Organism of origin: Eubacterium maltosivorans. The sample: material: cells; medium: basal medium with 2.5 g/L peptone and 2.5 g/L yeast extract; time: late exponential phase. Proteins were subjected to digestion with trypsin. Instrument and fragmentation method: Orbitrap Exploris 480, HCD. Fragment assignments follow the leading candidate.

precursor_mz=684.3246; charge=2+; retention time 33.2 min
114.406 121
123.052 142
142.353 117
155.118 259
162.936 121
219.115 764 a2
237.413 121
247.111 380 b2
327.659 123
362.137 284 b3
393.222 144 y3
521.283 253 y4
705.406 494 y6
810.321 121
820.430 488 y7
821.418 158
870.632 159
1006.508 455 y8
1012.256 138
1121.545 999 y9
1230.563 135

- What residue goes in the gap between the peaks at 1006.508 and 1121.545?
  The gap equals 115.037 and corresponds to aspartate (D), which has a residue mass of 115.027.

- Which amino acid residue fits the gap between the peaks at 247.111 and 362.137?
  For a gap of 115.026, the match is aspartate (D), with residue mass 115.027.

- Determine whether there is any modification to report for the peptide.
  Yes. Reportable: oxidation on M1.

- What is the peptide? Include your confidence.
  M(ox)VDWDAIQAFR
Conf.: almost certain
Other contenders: none found

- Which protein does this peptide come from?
  Pyruvate:ferredoxin oxidoreductase (nifJ, A0A4P9C5U9), residues 194 to 204.